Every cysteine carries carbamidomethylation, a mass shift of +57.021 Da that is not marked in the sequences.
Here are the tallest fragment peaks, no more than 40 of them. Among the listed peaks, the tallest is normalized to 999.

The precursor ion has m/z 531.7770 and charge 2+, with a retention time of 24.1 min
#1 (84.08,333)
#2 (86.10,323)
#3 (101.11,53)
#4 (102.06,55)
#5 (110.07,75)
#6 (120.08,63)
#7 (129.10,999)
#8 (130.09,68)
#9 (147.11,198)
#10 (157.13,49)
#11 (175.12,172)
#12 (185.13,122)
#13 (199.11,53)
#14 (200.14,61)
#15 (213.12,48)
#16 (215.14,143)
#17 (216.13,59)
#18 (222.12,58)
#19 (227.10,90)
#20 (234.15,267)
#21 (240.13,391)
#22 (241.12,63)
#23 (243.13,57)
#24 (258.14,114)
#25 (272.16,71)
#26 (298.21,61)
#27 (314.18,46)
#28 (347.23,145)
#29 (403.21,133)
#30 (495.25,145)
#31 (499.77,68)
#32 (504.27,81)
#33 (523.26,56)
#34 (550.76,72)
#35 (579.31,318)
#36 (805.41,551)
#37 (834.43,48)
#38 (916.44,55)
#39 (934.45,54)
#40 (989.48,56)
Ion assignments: 147.11: y1; 579.31: y5; 805.41: y7; 403.21: y7 2+; 934.45: y8; 258.14: b2; 916.44: b8; 129.10: y1-H2O; 130.09: y1-NH3; 240.13: b2-H2O; 241.12: b2-NH3; 101.11: a1; 523.26: parent-NH3 2+; 84.08: imm. K-NH3; 102.06: imm. E; 120.08: imm. F
Hits:
#1 KEPEPTSFK (confidence 95%)
Modifications: none
Monoisotopic mass: 1061.5393 Da
Taxon: Ectocarpus siliculosus
Precursor neutral mass: 1061.539 Da
Residues the ladder does not order: P3-E4, P5-F8

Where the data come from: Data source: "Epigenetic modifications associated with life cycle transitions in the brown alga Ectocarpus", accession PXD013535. organism=Ectocarpus siliculosus. Experimental condition: strain: Ec32; material: histones from isolated nuclei; extract: acid-extracted histones, SDS-PAGE gel band, protease digest. Digestion was done with trypsin. The spectra come from Q Exactive HF-X, and fragmentation was by HCD.